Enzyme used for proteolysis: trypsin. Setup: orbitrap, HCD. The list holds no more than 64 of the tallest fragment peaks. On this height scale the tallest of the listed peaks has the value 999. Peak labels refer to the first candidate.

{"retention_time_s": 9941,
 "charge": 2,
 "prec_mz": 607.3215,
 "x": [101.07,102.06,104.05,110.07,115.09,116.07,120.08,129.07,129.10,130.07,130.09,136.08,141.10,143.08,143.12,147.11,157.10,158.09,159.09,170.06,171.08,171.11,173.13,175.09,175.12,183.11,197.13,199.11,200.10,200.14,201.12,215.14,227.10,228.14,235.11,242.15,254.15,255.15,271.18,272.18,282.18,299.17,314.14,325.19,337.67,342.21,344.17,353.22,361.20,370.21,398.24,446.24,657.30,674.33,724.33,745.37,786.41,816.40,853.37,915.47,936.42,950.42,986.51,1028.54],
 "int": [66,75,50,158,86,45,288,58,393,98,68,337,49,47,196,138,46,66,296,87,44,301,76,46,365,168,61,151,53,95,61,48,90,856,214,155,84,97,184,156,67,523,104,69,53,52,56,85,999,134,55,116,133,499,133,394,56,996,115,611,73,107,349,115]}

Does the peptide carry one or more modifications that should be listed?
Modifications to report: none.

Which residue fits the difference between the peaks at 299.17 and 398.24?
Delta = 99.07; match: valine (V) (residue mass 99.07).

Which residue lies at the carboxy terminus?
The residue is arginine (R).

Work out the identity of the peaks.
175.12 y1
361.20 y2
674.33 y5
745.37 y6
816.40 y7
915.47 y8
986.51 y9
129.07 b2
228.14 b3
299.17 b4
398.24 b5
158.09 y1-NH3
344.17 y2-NH3
657.30 y5-NH3
101.07 a2
200.14 a3
271.18 a4
115.09 internal-AA-CO
129.10 internal-GV-CO
143.08 internal-AA
143.12 internal-VA-CO
157.10 internal-GV
171.11 internal-VA
199.11 internal-PT
242.15 internal-AVA
314.14 internal-PTD
159.09 imm. W

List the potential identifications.
1. AGVAVAAPTDWR, secure, 99%

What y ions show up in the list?
y1, y2, y5, y6, y7, y8 and y9.

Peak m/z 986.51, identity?
The ion y9 gives the peak at m/z 986.51; it corresponds to the last 9 residues (AVAAPTDWR), charge 1+.

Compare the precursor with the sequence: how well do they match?
The error is +2.7 ppm, given a calculated m/z of 607.3198.

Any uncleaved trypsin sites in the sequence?
No, none.